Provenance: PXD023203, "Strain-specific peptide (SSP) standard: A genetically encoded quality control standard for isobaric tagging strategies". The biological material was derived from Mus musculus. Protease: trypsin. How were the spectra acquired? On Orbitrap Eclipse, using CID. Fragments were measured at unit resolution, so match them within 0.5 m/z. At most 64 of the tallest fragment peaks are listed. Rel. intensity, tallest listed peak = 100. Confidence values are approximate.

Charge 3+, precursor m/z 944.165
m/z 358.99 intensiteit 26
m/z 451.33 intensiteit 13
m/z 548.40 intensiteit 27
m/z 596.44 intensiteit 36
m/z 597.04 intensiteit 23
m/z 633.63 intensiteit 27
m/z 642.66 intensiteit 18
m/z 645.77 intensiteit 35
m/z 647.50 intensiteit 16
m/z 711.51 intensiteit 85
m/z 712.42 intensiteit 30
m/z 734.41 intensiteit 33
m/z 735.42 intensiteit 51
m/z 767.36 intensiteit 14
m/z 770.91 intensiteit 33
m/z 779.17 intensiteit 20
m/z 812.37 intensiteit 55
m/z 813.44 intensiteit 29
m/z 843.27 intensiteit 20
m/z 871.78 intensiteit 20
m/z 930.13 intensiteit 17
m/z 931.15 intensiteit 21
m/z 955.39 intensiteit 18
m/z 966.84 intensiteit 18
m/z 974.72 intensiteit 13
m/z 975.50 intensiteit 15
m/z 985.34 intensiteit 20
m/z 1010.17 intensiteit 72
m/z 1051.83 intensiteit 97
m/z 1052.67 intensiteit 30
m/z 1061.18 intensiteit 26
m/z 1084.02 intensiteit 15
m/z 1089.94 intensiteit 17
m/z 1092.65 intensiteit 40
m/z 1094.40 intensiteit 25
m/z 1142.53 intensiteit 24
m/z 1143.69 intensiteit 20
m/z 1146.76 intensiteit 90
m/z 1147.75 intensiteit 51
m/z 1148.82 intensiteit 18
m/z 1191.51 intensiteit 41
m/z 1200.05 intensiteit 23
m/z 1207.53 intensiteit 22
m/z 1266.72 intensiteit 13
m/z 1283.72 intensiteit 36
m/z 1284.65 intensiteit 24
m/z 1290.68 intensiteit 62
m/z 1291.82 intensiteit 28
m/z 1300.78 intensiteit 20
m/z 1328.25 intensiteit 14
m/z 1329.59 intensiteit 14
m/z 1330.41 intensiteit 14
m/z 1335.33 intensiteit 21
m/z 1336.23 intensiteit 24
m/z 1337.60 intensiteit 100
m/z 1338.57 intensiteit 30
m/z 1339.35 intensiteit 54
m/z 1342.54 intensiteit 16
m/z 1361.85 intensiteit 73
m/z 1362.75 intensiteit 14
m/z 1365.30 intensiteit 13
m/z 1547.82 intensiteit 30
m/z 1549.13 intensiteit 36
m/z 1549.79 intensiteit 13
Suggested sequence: [TMTpro]-QDVSPFNVVAWHGNYTPYK[TMTpro]
Match confidence: 99%
Runners-up: -
Modified residues: a TMTpro tag on the N-terminus and a TMTpro tag on K19 | Chemical formula: C120[13C]14H194N28[15N]4O35 | Intensity explained: 56% | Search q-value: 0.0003 | Source protein: Homogentisate 1,2-dioxygenase (Hgd, O09173) | Residues: 258-276 | Protein's organism: Mus musculus
Fragment annotation:
  1146.76 y7
  711.51 y3
  1361.85 b10
  1010.17 b15++
  1290.68 b9
  812.37 y4
  735.42 y9++
  1147.75 y7 iso1
  1191.51 b8
  1092.65 b7 or y16++
  1283.72 y8
  596.44 y2-H2O or b8++
  645.77 b9++
  734.41 b4
  770.91 y10++
  1547.82 b11
  712.42 y3 iso1
  1291.82 b9 iso1
  548.40 b2
  1284.65 y8 iso1
  1142.53 y17++
  1200.05 y18++
  871.78 b13++
  843.27 b12++
  642.66 y8++
  647.50 b3
  975.50 y5
  1362.75 b10 iso1
  451.33 y1
  1266.72 y8-NH3